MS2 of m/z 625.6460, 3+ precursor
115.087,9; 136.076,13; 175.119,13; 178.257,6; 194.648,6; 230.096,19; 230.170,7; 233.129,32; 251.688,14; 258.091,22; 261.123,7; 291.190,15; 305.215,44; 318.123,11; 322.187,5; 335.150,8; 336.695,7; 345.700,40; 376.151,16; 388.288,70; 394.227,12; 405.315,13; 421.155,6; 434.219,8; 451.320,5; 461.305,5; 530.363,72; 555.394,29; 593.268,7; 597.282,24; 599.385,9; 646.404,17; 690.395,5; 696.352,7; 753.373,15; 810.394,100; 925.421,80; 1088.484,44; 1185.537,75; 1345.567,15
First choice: K(+304.21)PC(+57.02)PYDGGVYVC(+57.02)R
Conf.: 0.80
Alternative assignments: (+304.21)-KPC(+57.02)PYDGGVYVC(+57.02)R 0.20
Organism: Mus musculus
Labelled peaks (best match): 136.076 [imm Y] | 175.119 [y1] | 230.096 [internal PC(+57.02)-CO] | 233.129 [internal PY-CO] | 258.091 [internal PC(+57.02)] | 261.123 [internal PY] | 305.215 [whole tag] | 318.123 [y2-NH3] | 335.150 [y2] | 336.695 [b3-H2O++] | 345.700 [b3++] | 376.151 [internal PYD] | 394.227 [b4++] | 405.315 [a1] | 421.155 [internal C(+57.02)PY] | 434.219 [y3] | 530.363 [b2] | 593.268 [y10++] | 597.282 [y4] | 690.395 [b3] | 696.352 [y5] | 753.373 [y6] | 810.394 [y7] | 925.421 [y8] | 1088.484 [y9] | 1185.537 [y10] | 1345.567 [y11]

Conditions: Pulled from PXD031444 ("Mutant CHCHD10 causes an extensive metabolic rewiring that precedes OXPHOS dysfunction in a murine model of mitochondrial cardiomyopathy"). Biological source: Mus musculus. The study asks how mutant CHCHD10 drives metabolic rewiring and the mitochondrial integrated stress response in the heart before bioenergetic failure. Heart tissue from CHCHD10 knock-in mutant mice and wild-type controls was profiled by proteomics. The sample: material: heart. The protease here was trypsin. Spectra were acquired by HCD fragmentation; the instrument was Orbitrap Fusion Lumos.